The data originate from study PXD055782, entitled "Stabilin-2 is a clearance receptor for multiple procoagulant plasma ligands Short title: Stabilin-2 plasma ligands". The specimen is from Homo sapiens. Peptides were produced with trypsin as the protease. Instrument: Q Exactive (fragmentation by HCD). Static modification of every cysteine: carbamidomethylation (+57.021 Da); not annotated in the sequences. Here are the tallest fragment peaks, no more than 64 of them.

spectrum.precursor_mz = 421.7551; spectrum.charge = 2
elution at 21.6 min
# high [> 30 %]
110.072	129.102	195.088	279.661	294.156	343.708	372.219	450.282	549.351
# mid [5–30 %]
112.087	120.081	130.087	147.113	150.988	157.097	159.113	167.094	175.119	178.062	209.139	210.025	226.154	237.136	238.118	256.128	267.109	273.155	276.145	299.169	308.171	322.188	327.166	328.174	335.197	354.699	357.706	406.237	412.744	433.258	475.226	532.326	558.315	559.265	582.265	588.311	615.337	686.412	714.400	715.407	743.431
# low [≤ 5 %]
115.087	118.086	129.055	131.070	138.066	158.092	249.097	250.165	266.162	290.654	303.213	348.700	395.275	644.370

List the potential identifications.
* VGHVFRK: 0.99

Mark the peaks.
147.113 (y1) | 303.213 (y2) | 450.282 (y3) | 549.351 (y4) | 686.412 (y5) | 343.708 (y5++) | 743.431 (y6) | 372.219 (y6++) | 157.097 (b2) | 294.156 (b3) | 348.700 (b6++) | 130.087 (y1-NH3) | 433.258 (y3-NH3) | 532.326 (y4-NH3) | 335.197 (y5-NH3++) | 276.145 (b3-H2O) | 129.102 (a2) | 266.162 (a3) | 412.744 (parent-H2O++) | 167.094 (GH-CO internal) | 195.088 (GH internal) | 209.139 (HV-CO internal) | 237.136 (HV internal) | 110.072 (imm(H)) | 112.087 (imm(R-NH3)) | 120.081 (imm(F))

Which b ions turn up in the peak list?
b2, b3 and b6.

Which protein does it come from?
Polypeptide N-acetylgalactosaminyltransferase 1 (GALNT1, Q10472), residues 342 to 348 (other genes whose proteins hold it: 4).